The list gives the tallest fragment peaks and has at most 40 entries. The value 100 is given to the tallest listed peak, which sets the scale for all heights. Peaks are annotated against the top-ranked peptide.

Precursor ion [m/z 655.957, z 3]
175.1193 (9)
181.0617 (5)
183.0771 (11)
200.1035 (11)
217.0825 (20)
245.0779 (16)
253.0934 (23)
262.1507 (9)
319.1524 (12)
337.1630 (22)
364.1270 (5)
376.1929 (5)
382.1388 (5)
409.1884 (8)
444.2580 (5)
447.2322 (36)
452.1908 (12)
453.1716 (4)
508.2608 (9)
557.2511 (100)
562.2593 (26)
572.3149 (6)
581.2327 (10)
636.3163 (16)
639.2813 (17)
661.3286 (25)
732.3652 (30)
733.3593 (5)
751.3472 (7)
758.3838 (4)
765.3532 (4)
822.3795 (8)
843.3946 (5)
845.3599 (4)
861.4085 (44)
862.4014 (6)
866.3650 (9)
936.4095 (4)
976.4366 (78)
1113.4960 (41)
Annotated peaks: 175.1193 [y1]; 262.1507 [y2]; 409.1884 [y3]; 508.2608 [y4]; 636.3163 [y5]; 765.3532 [y6]; 822.3795 [y7]; 936.4095 [y8]; 861.4085 [y16^2+]; 245.0779 [b2]; 845.3599 [b8]; 444.2580 [y4-CH4SO]; 572.3149 [y5-CH4SO]; 758.3838 [y7-CH4SO]; 217.0825 [a2]
Candidate peptides:
  DETADKNAANNGEQVM(+15.99)SR 0.99
Molecular formula: C75H124N26O34S | Calculated mass: 1964.8494 Da | Backbone bonds with an ion: 10 of 17 | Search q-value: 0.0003 | Protein match: Knob-associated histidine-rich protein (PF3D7_0202000, Q9TY99) | Residues: 618-635 | Species: Plasmodium falciparum | Measured neutral mass: 1964.849 Da

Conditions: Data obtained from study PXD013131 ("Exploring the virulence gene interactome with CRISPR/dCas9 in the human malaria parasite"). Sampled organism(s): Plasmodium falciparum 3D7. The sample: strain: 3D7. For digestion, trypsin was used. Instrument: Q Exactive HF-X; fragmentation: HCD.